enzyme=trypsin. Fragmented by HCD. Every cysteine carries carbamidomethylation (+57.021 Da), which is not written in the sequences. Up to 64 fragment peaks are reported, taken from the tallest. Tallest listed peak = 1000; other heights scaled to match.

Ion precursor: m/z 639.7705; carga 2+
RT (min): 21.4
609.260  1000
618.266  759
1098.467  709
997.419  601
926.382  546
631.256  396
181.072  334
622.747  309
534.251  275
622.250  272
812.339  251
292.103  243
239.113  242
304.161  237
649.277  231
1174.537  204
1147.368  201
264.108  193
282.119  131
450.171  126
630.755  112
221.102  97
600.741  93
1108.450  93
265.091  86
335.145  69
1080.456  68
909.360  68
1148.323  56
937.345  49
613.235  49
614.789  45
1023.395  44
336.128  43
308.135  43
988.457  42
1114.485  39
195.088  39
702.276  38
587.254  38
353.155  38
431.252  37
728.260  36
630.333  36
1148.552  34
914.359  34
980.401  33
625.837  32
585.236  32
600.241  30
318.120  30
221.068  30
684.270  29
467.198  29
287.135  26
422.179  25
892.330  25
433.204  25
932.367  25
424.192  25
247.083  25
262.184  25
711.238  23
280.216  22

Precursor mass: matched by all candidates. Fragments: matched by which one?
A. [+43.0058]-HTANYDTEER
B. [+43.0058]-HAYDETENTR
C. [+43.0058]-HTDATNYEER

Option A: [+43.0058]-HTANYDTEER.

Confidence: 99%
Ions assigned: 1098.467: y9, 997.419: y8, 926.382: y7, 631.256: precursor-NH3++, 181.072: b1, 534.251: y4, 812.339: y6, 304.161: y2, 649.277: y5, 264.108: b2-H2O, 282.119: b2, 450.171: b4-NH3, 335.145: b3-H2O, 1080.456: y9-H2O, 909.360: y7-NH3, 613.235: b5-NH3, 353.155: b3, 728.260: b6-NH3, 980.401: y8-NH3, 467.198: b4, 287.135: y2-NH3, 433.204: y3